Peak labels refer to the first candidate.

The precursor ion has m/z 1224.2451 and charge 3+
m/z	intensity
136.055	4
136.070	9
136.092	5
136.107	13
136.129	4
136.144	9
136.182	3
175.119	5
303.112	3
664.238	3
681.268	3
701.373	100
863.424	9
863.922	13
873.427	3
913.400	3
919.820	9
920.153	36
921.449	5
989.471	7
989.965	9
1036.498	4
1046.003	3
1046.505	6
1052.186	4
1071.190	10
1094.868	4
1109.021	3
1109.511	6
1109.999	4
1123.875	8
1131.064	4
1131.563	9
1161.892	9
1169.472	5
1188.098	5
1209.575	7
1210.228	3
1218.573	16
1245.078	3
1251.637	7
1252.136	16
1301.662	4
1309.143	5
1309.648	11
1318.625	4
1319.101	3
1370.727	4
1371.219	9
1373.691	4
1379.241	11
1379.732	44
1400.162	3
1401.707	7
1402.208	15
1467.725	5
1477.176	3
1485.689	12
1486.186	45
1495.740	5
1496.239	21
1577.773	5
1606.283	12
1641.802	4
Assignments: [(175.119, "y1 +R"), (701.373, "y6"), (873.427, "y8 +GD"), (1036.498, "y9 +Y"), (863.424, "y15++"), (989.471, "y17++ +HD"), (1046.003, "y18++ +I"), (1131.064, "y20++ +GL"), (1251.637, "y22++ +QL"), (1309.143, "y23++ +D"), (1401.707, "y25++ +GK"), (1495.740, "y27++ +GM"), (303.112, "b3 +GMN"), (681.268, "b7"), (1169.472, "b12"), (1109.021, "b21++"), (1485.689, "b28++"), (664.238, "b7-NH3"), (1477.176, "b28-NH3++"), (1218.573, "precursor-NH3+++"), (863.922, "y15++ M+1"), (989.965, "y17++ M+1"), (1046.505, "y18++ M+1"), (1131.563, "y20++ M+1"), (1252.136, "y22++ M+1"), (1309.648, "y23++ M+1"), (1402.208, "y25++ M+1")]
Match: GMNSAGYGMGKDQLGLIHDRDTVAFYGDPAWTAR
ID confidence: 90%
PTMs: none
Calculated mass: 3669.7093 Da
Precursor error: +1.1 ppm
Explained intensity: 46%
Backbone bonds with an ion: 14 of 33
Protein match: Peptidase M16 domain protein (Amuc_0576, B2UPD6)
Taxon: Akkermansia muciniphila

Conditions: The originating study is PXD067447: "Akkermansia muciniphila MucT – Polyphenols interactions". This one is from Akkermansia muciniphila ATCC BAA-835. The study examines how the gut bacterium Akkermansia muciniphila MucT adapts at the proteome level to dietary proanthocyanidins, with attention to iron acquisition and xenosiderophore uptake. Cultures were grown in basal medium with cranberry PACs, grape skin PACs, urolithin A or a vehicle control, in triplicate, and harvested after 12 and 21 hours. Cleaved with trypsin. Instrument: Orbitrap Exploris 480, HCD.